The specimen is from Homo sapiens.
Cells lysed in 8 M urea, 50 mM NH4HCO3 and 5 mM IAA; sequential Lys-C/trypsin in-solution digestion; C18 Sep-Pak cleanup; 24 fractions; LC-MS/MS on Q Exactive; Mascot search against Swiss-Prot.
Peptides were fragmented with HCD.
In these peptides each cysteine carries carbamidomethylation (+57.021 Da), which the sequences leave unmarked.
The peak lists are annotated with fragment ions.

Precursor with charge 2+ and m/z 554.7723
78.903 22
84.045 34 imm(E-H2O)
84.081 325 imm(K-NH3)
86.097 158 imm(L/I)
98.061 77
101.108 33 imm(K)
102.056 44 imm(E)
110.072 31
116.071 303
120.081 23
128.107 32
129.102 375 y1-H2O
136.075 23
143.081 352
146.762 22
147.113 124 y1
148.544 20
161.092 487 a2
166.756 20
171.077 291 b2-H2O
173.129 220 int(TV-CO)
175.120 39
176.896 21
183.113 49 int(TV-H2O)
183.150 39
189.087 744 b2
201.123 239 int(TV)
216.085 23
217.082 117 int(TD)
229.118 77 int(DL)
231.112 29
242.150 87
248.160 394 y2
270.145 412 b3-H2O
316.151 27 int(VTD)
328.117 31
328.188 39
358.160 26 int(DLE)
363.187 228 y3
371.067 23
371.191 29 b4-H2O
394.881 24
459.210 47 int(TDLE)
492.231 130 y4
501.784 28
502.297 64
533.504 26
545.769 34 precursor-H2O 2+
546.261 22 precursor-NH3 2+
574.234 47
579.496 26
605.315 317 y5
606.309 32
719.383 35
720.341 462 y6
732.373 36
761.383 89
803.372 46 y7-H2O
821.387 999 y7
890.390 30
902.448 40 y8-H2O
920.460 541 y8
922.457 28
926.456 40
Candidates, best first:
#1 STVTDLEDTK	99%
Theoretical neutral mass: 1107.5295 Da; Precursor mass error: +0.4 ppm; Intensity explained: 80%; Bonds covered: 8 of 9; Source protein: AP-2 complex subunit alpha-2 (AP2A2, O94973); Protein positions: 622-631; Measured neutral mass: 1107.530 Da